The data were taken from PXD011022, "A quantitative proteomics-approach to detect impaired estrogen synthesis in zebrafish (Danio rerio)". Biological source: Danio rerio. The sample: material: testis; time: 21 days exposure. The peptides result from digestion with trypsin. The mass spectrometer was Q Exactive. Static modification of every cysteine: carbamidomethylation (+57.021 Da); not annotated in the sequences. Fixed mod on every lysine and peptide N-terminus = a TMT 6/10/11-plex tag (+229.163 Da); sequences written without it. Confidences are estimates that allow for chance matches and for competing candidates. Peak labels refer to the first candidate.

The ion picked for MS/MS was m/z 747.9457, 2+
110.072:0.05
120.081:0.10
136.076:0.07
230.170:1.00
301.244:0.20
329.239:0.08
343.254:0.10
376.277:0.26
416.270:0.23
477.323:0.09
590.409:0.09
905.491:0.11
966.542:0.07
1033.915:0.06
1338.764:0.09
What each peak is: Imm-F (120.081); cleaved tag (230.170); a1 (301.244); b1 (329.239); y1 (376.277); b2 (416.270); y2 (477.323); y3 (590.409); b7 (905.491); y7 (966.542)
Proposed peptide: VSLFGGDITK
Estimated probability: 99%
Elemental formula: C63[13C]8H117N13[15N]2O19
Monoisotopic mass: 1493.8859 Da
Mass error: -6.1 ppm
Explained intensity: 86%
Bond coverage: 6 of 9
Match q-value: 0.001
From protein: ADP-ribose glycohydrolase MACROD1 (macrod1, F6PBM1)
Residues: 149-158
Taxon: Danio rerio
Observed mass: 1493.877 Da